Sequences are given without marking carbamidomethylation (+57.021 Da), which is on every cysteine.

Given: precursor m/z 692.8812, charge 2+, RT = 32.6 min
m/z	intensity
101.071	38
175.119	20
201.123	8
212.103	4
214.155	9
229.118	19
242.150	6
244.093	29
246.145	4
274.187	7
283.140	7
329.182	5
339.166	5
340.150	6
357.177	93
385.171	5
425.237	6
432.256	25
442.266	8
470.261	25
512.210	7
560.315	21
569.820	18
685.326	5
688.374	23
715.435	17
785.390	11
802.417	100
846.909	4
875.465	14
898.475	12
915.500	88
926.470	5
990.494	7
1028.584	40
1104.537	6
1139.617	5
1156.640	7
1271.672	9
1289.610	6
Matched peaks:
175.119 y1
274.187 y2
432.256 y4
560.315 y5
688.374 y6
802.417 y7
915.500 y8
1028.584 y9
1156.640 y10
1271.672 y11
229.118 b2
357.177 b3
470.261 b4
785.390 y7-NH3
898.475 y8-NH3
1139.617 y10-NH3
569.820 y10-H2O++
339.166 b3-H2O
340.150 b3-NH3
201.123 a2
329.182 a3
442.266 a4
214.155 internal-QL-CO
242.150 internal-QL
244.093 internal-DQ
101.071 imm(Q)
Peptide candidates:
* IDQLLNQQGTVR	0.99
Molecular formula: C58H101N19O20; Calculated monoisotopic mass: 1383.7470 Da; Matched intensity: 87%; Protein's organism: Synechocystis sp.; Neutral mass: 1383.748 Da

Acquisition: The sample comes from Synechocystis sp. PCC 6803 substr. GT-I. Proteolysis was carried out with trypsin. Fragmentation was carried out by HCD, with Q Exactive HF as the instrument.